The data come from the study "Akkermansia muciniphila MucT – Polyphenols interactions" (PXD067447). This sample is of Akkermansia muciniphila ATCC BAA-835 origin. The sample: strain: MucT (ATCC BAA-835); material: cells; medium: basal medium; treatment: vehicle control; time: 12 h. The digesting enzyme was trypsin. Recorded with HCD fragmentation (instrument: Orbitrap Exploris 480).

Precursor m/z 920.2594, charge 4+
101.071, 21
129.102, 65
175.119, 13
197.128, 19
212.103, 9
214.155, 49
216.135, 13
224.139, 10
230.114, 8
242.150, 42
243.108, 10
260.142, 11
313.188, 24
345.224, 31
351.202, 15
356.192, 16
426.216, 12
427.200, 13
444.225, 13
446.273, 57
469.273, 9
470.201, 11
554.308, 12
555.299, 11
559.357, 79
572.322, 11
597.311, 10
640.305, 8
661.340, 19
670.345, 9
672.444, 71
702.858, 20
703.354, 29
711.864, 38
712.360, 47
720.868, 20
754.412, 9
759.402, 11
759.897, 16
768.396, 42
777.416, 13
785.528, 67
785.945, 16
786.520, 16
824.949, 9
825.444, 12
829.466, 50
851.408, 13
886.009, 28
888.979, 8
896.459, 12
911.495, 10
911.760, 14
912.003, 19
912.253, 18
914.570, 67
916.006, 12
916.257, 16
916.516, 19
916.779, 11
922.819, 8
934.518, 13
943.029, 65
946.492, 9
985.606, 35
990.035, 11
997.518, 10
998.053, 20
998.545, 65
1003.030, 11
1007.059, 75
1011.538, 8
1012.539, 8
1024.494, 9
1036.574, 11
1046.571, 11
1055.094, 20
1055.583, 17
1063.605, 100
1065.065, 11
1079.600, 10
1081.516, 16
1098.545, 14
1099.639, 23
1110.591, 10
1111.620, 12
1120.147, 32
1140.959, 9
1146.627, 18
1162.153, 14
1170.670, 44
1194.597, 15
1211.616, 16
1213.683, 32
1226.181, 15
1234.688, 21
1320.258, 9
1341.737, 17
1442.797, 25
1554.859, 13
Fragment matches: 175.119 y(1), 345.224 y(3), 446.273 y(4), 559.357 y(5), 672.444 y(6), 785.528 y(7), 914.570 y(8), 985.606 y(9), 1099.639 y(10), 1213.683 y(11), 1341.737 y(12), 1442.797 y(13), 785.945 y(14)(2+), 829.466 y(15)(2+), 886.009 y(16)(2+), 943.029 y(17)(2+), 1007.059 y(18)(2+), 1063.605 y(19)(2+), 1120.147 y(20)(2+), 1170.670 y(21)(2+), 1234.688 y(22)(2+), 1036.574 y(28)(3+), 934.518 y(17)-NH3(2+), 998.053 y(18)-H2O(2+), 998.545 y(18)-NH3(2+), 1055.094 y(19)-NH3(2+), 1111.620 y(20)-NH3(2+), 1162.153 y(21)-NH3(2+), 1226.181 y(22)-NH3(2+), 197.128 a(2), 212.103 internal-QT-H2O, 214.155 internal-LQ-CO, 216.135 internal-SK, 230.114 internal-QT, 242.150 internal-LQ, 243.108 internal-QN, 356.192 internal-LQN, 444.225 internal-AM(ox)KP, 470.201 internal-PGWE, 101.071 immonium Q
Possible sequences: {"(pyro)-QLAM(ox)KPGWEGLQTLLQNISKTQNNAELLLTGLR": 0.50, "(pyro)-QLAMKP(ox)GWEGLQTLLQNISKTQNNAELLLTGLR": 0.25, "(pyro)-QLAMKPGW(ox)EGLQTLLQNISKTQNNAELLLTGLR": 0.10}
The peaks do not settle the modification site.
Protein: Transcription termination factor Rho (rho, B2UR37)
Protein positions: 442-474
Species: Akkermansia muciniphila
Neutral mass: 3677.008 Da